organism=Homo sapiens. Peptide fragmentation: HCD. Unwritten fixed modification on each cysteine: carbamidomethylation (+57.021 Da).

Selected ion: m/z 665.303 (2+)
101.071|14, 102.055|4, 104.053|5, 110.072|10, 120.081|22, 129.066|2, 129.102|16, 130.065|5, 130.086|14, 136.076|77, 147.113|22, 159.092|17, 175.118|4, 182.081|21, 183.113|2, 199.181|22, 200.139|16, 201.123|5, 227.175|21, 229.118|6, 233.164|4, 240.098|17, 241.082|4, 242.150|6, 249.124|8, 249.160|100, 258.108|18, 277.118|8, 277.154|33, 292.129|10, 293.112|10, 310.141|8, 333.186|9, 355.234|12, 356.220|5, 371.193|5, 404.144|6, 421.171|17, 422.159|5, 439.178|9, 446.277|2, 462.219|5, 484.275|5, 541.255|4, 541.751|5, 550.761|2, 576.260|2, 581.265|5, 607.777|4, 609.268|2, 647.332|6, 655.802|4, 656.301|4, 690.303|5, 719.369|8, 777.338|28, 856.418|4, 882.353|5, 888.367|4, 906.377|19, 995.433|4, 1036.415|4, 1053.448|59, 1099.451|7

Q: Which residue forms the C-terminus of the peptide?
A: Residue: lysine (K).

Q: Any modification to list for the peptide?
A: None.

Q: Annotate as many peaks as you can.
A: [(147.113, "y1 +K"), (462.219, "y4 +EGE"), (576.260, "y5 +N"), (690.303, "y6 +N"), (777.338, "y7 +S"), (906.377, "y8 +E"), (1053.448, "y9 +F"), (277.154, "b2 +YI"), (129.102, "y1-H2O"), (130.086, "y1-NH3"), (888.367, "y8-H2O"), (1036.415, "y9-NH3"), (249.160, "a2"), (656.301, "p-H2O++"), (249.124, "int(FE-CO)"), (277.118, "int(FE)"), (102.055, "imm(E)"), (120.081, "imm(F)"), (136.076, "imm(Y)")]

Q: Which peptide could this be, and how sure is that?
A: {"YIFESNNEGEK": 0.99}

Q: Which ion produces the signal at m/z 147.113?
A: m/z 147.113 = y1; the last residue (K), charge 1+.

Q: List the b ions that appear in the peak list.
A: b2.

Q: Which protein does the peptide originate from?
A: DCC-interacting protein 13-alpha (APPL1, Q9UKG1), residues 604 to 614.